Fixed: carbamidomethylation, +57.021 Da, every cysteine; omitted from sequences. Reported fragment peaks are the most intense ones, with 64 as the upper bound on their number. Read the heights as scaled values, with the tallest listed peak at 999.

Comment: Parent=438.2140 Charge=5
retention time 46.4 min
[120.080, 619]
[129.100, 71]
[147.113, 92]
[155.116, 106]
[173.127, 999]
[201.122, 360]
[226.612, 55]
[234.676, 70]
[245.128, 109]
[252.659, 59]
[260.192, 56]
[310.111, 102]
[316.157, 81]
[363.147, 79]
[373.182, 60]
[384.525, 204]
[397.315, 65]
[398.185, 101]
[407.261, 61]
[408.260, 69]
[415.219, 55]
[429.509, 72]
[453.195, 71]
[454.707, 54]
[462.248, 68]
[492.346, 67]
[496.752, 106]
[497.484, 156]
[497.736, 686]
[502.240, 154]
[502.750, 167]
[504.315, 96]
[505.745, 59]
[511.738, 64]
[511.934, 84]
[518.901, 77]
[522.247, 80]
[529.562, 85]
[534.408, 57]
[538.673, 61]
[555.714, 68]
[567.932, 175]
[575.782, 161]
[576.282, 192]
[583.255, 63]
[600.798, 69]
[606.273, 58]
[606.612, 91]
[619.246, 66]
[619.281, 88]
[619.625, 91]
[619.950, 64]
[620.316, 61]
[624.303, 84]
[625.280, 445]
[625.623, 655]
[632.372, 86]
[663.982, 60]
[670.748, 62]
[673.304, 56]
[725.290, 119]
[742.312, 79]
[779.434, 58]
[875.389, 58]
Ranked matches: unidentified
Observed mass: 2186.034 Da

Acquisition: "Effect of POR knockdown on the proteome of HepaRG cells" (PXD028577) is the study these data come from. The sample originates from Homo sapiens. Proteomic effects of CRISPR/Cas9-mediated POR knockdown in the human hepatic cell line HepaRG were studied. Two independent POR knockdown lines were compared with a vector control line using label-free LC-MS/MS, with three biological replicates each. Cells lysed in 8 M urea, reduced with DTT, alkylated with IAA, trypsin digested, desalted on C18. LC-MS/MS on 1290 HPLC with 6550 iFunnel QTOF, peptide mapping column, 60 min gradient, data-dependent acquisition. Sample details: strain: HepaRG; material: differentiated HepaRG cells. The protease here was trypsin. The instrument was 6550 iFunnel Q-TOF LC/MS.